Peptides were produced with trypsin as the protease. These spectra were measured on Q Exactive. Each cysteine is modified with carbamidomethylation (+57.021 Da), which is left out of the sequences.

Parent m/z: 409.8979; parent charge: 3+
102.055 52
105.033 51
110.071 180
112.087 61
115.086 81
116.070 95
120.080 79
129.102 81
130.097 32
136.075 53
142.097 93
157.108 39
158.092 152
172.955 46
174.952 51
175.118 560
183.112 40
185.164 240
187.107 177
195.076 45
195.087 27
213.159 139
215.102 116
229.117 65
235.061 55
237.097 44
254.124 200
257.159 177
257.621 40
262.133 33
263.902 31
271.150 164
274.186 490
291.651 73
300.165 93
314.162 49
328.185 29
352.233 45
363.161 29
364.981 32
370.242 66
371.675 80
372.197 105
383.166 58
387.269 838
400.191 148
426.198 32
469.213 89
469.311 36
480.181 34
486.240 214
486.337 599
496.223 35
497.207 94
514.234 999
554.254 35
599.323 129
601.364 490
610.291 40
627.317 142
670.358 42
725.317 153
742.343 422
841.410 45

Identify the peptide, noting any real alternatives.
{"NRENLDVLVR": 0.99}

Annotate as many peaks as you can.
102.06 is Imm-E | 112.09 is Imm-R-NH3 | 157.11 is y1-H2O | 158.09 is y1-NH3 | 175.12 is y1 | 185.16 is internal VL-CO | 187.11 is internal DV-CO | 213.16 is internal VL | 215.10 is internal DV | 229.12 is internal LD | 254.12 is b2-NH3 | 257.16 is y2-NH3 | 257.62 is b4²⁺ | 271.15 is b2 | 274.19 is y2 | 314.16 is b5²⁺ | 328.19 is internal LDV | 363.16 is b6-NH3²⁺ | 370.24 is y3-NH3 | 371.68 is b6²⁺ | 372.20 is a3 | 383.17 is b3-NH3 | 387.27 is y3 | 400.19 is b3 | 469.31 is y4-NH3 | 486.24 is a4 | 486.34 is y4 | 496.22 is b4-H2O | 497.21 is b4-NH3 | 514.23 is b4 | 599.32 is a5 | 601.36 is y5 | 610.29 is b5-NH3 | 627.32 is b5 | 725.32 is b6-NH3 | 742.34 is b6 | 841.41 is b7

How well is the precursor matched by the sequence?
m/z calculated: 409.8983. Resulting error: -1.0 ppm.

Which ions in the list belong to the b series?
b2, b3, b4, b5, b6 and b7.